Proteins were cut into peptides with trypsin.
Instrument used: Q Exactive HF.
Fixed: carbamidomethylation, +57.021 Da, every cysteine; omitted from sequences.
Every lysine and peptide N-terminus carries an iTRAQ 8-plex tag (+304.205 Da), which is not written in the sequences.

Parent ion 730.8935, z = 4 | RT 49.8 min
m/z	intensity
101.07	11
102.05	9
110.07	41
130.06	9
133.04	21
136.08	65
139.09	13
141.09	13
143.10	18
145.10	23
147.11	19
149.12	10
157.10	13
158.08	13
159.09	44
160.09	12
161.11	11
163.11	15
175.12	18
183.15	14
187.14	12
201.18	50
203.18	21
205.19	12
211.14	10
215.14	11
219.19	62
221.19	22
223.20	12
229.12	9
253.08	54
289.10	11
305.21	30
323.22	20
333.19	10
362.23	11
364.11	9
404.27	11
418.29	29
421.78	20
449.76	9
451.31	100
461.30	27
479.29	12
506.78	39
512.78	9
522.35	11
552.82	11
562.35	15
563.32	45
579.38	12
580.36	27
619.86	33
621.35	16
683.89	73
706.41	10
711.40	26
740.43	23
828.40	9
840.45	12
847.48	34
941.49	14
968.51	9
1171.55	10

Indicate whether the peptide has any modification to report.
No, none to report.

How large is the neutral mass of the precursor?
The expression (m/z − 1.00728) × 4 evaluates to 2919.545 Da.

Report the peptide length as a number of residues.
20 residues long.

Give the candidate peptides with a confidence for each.
SLAANHNILQIVDVCQEMEK
Confidence: 0.99
Alternative assignments: none

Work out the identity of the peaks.
y1+ 451.31
y2+ 580.36
y3+ 711.40
y4+ 840.45
y5+ 968.51
b6++ 449.76
b7++ 506.78
b8++ 563.32
b9++ 619.86
b10++ 683.89
b11++ 740.43
b13++ 847.48
y2-H2O+ 562.35
imm. Q 101.07
imm. E 102.05
imm. H 110.07
imm. C(cam) 133.04

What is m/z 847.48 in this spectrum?
It is b13++ at m/z 847.48: the first 13 residues (SLAANHNILQIVD), charge 2+.

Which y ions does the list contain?
y1, y2, y3, y4 and y5.

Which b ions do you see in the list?
b6, b7, b8, b9, b10, b11 and b13.

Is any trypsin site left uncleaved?
It has none.